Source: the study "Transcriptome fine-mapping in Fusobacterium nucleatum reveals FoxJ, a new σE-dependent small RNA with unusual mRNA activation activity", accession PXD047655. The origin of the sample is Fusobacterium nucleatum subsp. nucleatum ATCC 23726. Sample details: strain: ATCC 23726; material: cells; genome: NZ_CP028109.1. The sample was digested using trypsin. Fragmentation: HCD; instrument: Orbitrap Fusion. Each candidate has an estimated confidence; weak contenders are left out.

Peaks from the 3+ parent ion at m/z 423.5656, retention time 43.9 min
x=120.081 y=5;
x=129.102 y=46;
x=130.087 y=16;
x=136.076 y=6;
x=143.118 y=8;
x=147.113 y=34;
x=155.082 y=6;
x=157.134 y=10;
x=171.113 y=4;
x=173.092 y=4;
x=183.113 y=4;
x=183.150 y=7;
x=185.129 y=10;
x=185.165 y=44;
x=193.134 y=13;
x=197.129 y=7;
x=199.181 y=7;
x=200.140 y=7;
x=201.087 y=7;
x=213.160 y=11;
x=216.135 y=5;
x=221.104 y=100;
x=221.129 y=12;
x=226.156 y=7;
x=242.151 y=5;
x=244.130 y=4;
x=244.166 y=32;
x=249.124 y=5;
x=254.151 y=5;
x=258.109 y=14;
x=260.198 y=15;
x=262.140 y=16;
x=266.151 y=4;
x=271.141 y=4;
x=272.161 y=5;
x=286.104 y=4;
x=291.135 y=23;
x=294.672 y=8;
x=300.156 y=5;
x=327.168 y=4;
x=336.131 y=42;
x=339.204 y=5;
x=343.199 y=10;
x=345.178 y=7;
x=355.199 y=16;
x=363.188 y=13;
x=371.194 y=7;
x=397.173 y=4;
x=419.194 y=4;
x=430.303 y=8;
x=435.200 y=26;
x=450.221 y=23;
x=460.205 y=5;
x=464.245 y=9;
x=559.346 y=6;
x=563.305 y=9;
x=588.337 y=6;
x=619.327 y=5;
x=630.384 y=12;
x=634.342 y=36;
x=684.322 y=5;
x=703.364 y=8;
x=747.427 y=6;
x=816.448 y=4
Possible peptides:
1. NPLQLDSKEPK | 0.50
2. NPLQIDSKEPK | 0.50
Observed mass: 1267.675 Da
Peak identities, assuming the first: y1-H2O (129.102), y1-NH3 (130.087), y1 (147.113), y2-H2O (226.156), y4-H2O++ (242.151), y2 (244.166), y5++ (294.672), y3-H2O (355.199), y8-NH3++ (464.245), y5 (588.337), y6 (703.364), y7 (816.448)
Likely co-fragmented peptide: VIALSTDK [z=2] - b2 (213.160), y2 (262.140), y3 (363.188), y4 (450.221), y5 (563.305), y6 (634.342), y7 (747.427)